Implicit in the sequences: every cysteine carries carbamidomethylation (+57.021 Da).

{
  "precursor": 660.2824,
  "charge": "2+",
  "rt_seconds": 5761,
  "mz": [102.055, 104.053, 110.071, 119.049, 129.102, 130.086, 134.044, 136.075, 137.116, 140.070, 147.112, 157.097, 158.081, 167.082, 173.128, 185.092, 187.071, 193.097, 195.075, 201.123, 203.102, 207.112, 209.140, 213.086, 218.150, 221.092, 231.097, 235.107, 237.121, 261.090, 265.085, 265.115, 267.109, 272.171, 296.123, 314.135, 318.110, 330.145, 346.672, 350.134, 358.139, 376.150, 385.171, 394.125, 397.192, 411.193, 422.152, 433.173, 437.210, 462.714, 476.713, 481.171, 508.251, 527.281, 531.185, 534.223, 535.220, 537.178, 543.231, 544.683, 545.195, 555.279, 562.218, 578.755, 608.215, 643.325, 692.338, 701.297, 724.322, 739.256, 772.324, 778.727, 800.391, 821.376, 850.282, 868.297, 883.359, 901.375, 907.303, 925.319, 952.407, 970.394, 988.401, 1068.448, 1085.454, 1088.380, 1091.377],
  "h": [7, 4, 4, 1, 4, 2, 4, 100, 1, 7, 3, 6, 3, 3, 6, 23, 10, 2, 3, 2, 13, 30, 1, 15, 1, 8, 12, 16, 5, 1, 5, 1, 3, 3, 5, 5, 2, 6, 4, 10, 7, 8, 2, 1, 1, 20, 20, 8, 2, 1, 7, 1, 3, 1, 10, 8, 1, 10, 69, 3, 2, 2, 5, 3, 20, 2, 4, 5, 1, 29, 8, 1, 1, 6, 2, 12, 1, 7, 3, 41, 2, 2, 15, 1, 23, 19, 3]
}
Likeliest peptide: YAPSEAGLHEMD, probability 0.99
Modifications: none; Elemental formula: C56H82N14O21S; Precursor mass error: +0.2 ppm; Intensity explained: 50%; Bond coverage: 10 of 11; Observed mass: 1318.550 Da
Fragment ions: 134.044 = y1 | 265.085 = y2 | 394.125 = y3 | 531.185 = y4 | 701.297 = y6 | 772.324 = y7 | 901.375 = y8 | 988.401 = y9 | 1085.454 = y10 | 543.231 = y10^2 | 578.755 = y11^2 | 235.107 = b2 | 883.359 = y8-H2O | 970.394 = y9-H2O | 534.223 = y10-H2O^2 | 207.112 = a2 | 157.097 = int(PS-CO) | 167.082 = int(PS-H2O) | 185.092 = int(PS) | 261.090 = int(EM) | 267.109 = int(HE) | 296.123 = int(PSE-H2O) | 314.135 = int(PSE) | 385.171 = int(APSE) | 437.210 = int(GLHE) | 555.279 = int(PSEAGL) | 102.055 = E immonium | 104.053 = M immonium | 110.071 = H immonium | 136.075 = Y immonium

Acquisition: Sample origin: Homo sapiens. The sample: material: prostate tissue (FFPE radical prostatectomy); extract: whole cell protein extract, SAX fractionated; method: Super-SILAC spike-in reference, Q Exactive. How were the ions fragmented? By HCD.